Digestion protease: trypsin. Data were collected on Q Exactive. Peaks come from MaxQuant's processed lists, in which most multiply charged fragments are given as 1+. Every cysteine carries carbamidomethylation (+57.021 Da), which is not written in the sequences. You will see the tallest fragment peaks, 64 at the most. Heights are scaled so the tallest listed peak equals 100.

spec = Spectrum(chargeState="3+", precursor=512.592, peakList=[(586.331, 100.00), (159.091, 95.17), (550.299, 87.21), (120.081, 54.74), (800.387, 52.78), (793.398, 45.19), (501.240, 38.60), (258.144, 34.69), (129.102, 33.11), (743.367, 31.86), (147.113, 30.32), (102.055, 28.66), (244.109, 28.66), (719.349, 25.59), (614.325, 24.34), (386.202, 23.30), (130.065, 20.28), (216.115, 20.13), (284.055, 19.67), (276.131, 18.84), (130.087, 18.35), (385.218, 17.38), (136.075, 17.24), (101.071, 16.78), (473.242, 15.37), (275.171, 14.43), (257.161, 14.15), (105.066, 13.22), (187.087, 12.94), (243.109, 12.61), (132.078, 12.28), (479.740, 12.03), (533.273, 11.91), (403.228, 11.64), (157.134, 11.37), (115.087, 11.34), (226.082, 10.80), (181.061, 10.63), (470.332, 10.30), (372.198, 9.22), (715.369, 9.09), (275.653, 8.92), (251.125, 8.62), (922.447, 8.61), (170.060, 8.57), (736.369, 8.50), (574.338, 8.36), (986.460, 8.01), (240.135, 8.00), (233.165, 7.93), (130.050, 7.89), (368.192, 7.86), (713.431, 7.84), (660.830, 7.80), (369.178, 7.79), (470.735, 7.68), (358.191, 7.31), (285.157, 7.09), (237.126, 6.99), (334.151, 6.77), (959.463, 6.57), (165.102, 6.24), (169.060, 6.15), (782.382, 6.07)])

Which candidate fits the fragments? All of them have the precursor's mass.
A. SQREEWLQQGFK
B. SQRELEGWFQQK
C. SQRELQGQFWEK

The answer is B. The matched b and y ions number 6 for A, 16 for B and 8 for C.

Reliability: confident
Annotation: [(101.071, "Imm-Q"), (102.055, "Imm-E"), (120.081, "Imm-F"), (129.102, "y1-H2O"), (130.087, "y1-NH3"), (147.113, "y1"), (159.091, "Imm-W"), (216.115, "int GW-CO"), (244.109, "int GW"), (251.125, "b4++"), (257.161, "y2-H2O"), (258.144, "y2-NH3"), (275.171, "y2"), (275.653, "y4++"), (372.198, "b3"), (385.218, "y3-H2O"), (386.202, "y3-NH3"), (403.228, "y3"), (473.242, "a4"), (501.240, "b4"), (533.273, "y4-NH3"), (550.299, "y4"), (586.331, "a5"), (614.325, "b5"), (660.830, "y10++"), (715.369, "a6"), (719.349, "y5-NH3"), (736.369, "y5"), (743.367, "b6"), (782.382, "b7-H2O"), (793.398, "y6"), (800.387, "b7"), (922.447, "y7"), (986.460, "b8")]